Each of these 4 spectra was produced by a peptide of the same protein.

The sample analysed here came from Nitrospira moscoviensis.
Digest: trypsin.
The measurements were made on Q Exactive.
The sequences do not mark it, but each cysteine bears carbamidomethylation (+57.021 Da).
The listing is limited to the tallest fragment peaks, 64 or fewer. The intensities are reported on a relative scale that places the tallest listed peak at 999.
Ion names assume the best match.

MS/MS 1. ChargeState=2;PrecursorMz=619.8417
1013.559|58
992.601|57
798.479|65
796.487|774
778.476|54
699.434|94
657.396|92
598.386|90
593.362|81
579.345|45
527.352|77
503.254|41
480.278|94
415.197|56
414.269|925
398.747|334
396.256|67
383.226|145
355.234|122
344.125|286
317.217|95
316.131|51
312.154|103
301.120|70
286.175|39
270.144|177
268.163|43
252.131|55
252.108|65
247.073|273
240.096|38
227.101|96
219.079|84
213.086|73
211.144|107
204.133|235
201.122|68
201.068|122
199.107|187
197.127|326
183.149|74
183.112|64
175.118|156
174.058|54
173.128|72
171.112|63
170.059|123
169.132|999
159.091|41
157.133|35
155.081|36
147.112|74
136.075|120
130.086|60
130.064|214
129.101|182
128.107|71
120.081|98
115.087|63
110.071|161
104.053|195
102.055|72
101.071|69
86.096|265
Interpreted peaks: 147.11: y1 | 204.13: y2 | 317.22: y3 | 414.27: y4 | 527.35: y5 | 598.39: y6 | 699.43: y7 | 796.49: y8 | 398.75: y8++ | 992.60: y10 | 247.07: b2 | 344.13: b3 | 129.10: y1-H2O | 130.09: y1-NH3 | 396.26: y4-H2O | 778.48: y8-H2O | 219.08: a2 | 316.13: a3 | 169.13: internal-PV-CO | 171.11: internal-IG | 183.15: internal-LP-CO | 197.13: internal-PV | 199.11: internal-PT | 211.14: internal-LP | 213.09: internal-DP | 252.13: internal-PTA-H2O | 268.16: internal-PIG | 270.14: internal-PTA | 286.18: internal-TAL | 312.15: internal-DPV | 383.23: internal-PTAL | 480.28: internal-PTALP | 579.35: internal-PVPTAL | 593.36: internal-PTALPI | 86.10: immonium L/I | 104.05: immonium M
Proposed peptides:
1. MDPVPTALPIGK (prob. 0.99)

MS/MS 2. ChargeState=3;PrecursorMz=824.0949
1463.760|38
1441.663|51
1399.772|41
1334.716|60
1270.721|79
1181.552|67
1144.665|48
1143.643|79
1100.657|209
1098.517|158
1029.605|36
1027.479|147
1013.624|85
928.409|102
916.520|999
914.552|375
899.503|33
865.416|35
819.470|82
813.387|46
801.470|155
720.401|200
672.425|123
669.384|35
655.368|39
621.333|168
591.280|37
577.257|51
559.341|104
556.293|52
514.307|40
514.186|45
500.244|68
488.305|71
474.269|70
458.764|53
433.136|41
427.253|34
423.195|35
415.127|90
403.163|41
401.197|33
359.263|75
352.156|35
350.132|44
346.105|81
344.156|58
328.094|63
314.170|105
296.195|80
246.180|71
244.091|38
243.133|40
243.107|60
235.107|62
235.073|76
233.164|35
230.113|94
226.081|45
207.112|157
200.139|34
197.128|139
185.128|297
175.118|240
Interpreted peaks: 175.12: y1 | 474.27: y4 | 621.33: y5 | 720.40: y6 | 819.47: y7 | 916.52: y8 | 458.76: y8++ | 1029.61: y9 | 1143.64: y10 | 235.11: b2 | 350.13: b3 | 577.26: b5 | 813.39: b7 | 928.41: b8 | 1027.48: b9 | 1098.52: b10 | 1441.66: b13 | 899.50: y8-NH3 | 1181.55: b11-H2O | 591.28: b11-H2O++ | 207.11: a2 | 197.13: internal-PV | 230.11: internal-TQ | 243.11: internal-QN | 244.09: internal-DQ | 296.20: internal-PVV | 344.16: internal-TQN | 423.20: internal-HDVA
Proposed peptides:
1. AYDQVVHDVATQNLPVVFAIDR (prob. 0.99)
Apparently also in the isolation window: AIESM(+15.99)SVLELAELVK, 2+, precursor 824.44. Ions: 185.13: b2 | 246.18: y2 | 314.17: b3 | 359.26: y3 | 488.31: y4 | 559.34: y5 | 672.43: y6 | 801.47: y7 | 914.55: y8 | 1013.62: y9 | 1100.66: y10 | 1334.72: y12 | 1463.76: y13

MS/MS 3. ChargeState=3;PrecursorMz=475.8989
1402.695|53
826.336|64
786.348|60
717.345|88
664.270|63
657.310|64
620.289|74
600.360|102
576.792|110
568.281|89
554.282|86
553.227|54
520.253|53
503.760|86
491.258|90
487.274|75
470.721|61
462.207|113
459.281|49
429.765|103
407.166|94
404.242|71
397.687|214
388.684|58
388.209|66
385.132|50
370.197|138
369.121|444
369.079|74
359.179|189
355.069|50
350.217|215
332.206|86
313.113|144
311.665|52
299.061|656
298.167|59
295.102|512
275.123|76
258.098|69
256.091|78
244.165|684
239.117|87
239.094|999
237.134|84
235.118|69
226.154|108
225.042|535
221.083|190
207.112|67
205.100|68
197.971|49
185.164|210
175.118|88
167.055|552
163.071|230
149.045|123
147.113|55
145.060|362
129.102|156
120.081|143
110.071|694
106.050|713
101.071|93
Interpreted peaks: 106.05: y1 | 163.07: y2 | 826.34: y8 | 350.22: b3 | 487.27: b4 | 600.36: b5 | 503.76: b9++ | 568.28: b10++ | 145.06: y2-H2O | 332.21: b3-H2O | 185.16: a2 | 459.28: a4 | 388.21: internal-HHL | 407.17: internal-PHGD | 664.27: internal-PHGDEQ | 101.07: immonium Q | 110.07: immonium H
Proposed peptides:
1. LVHHLPHGDEQGS (prob. 0.99)

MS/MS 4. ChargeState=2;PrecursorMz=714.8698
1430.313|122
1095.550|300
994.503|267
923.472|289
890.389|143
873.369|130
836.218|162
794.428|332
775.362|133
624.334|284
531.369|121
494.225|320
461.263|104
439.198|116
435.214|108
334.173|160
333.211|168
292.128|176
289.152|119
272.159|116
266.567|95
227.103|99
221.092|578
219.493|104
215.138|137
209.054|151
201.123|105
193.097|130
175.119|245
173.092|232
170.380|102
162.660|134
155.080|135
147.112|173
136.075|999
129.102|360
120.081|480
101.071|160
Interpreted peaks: 147.11: y1 | 333.21: y3 | 461.26: y4 | 624.33: y5 | 794.43: y7 | 923.47: y8 | 994.50: y9 | 1095.55: y10 | 221.09: b2 | 334.17: b3 | 435.21: b4 | 129.10: y1-H2O | 193.10: a2 | 155.08: internal-TA-H2O | 173.09: internal-TA | 215.14: internal-LT | 272.16: internal-GLT | 292.13: internal-YQ | 101.07: immonium Q | 136.08: immonium Y
Proposed peptides:
1. YGLTAEGIYQSVK (prob. 0.99)

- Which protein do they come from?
  1-deoxy-D-xylulose-5-phosphate synthase (dxs, A0A0K2G973).

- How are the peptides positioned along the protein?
  AYDQVVHDVATQNLPVVFAIDR (395-416), MDPVPTALPIGK (481-492), YGLTAEGIYQSVK (606-618), LVHHLPHGDEQGS (636-648).

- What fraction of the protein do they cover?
  A total of 60 of 648 residues (9%).